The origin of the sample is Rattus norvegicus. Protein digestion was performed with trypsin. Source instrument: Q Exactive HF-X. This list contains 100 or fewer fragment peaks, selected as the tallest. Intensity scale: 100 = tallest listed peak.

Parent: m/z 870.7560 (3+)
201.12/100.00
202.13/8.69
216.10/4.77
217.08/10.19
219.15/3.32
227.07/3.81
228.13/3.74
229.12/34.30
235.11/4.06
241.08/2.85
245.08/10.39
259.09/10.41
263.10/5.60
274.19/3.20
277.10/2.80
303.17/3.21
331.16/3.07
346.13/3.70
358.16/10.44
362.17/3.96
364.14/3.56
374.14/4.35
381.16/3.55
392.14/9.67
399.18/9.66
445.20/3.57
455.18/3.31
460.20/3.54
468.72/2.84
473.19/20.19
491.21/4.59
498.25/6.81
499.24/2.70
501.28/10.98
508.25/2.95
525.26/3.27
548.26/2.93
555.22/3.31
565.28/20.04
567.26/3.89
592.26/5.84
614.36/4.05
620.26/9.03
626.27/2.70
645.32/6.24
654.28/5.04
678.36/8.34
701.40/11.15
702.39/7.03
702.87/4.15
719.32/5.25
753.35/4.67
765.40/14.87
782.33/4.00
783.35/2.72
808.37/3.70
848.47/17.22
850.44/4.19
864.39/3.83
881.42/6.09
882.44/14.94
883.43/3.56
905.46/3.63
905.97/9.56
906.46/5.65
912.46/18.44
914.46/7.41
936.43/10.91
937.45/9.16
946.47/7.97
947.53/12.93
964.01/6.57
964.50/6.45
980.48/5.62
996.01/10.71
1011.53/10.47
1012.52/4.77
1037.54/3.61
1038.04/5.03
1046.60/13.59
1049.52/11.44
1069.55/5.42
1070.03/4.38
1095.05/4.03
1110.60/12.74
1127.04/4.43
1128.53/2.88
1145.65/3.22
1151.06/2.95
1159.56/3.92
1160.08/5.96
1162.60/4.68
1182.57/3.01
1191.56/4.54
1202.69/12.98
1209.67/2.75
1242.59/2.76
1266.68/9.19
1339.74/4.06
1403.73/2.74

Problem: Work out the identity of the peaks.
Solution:
274.19  y2 +VR
508.25  y4 +SM[Oxidation]
565.28  y5 +G
678.36  y6 +L
765.40  y7 +S
912.46  y8 +F
1011.53  y9 +V
1110.60  y10 +V
1209.67  y11 +V
1266.68  y12 +G
1403.73  y13 +H
702.39  y13++
882.44  y17++
946.47  y18++ +Q
996.01  y19++ +V
1069.55  y20++ +F
1127.04  y21++ +D
1191.56  y22++ +E
229.12  b2 +DI
358.16  b3 +E
473.19  b4 +D
620.26  b5 +F
719.32  b6 +V
501.28  y5-CH4SO
548.26  y5-NH3
614.36  y6-CH4SO
947.53  y9-CH4SO
1046.60  y10-CH4SO
1202.69  y12-CH4SO
850.44  y17-CH4SO++
937.45  y18-H2O++
964.01  y19-CH4SO++
1037.54  y20-CH4SO++
1095.05  y21-CH4SO++
1182.57  y22-H2O++
455.18  b4-H2O
201.12  a2
592.26  a5
216.10  internal QS
235.11  internal FS
362.17  internal DFV
1038.04  y20-CH4SO++ iso1

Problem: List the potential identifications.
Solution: DIEDFVQSSGEHGVVVFSLGSM[Oxidation]VR
Posterior probability: 99%

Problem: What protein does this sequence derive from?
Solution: UDP-glucuronosyltransferase 2B15 (Ugt2b15, P36511), residues 292 to 315; number of other genes with the same peptide: 1.

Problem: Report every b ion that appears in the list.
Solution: b2, b3, b4, b5 and b6.

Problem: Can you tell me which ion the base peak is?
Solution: For m/z 201.12, the assignment is a2: the first 2 residues (DI), charge 1+, minus CO.

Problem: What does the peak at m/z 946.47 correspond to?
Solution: m/z: 946.47 | Ion: y18++ | Description: the last 18 residues (QSSGEHGVVVFSLGSMVR), charge 2+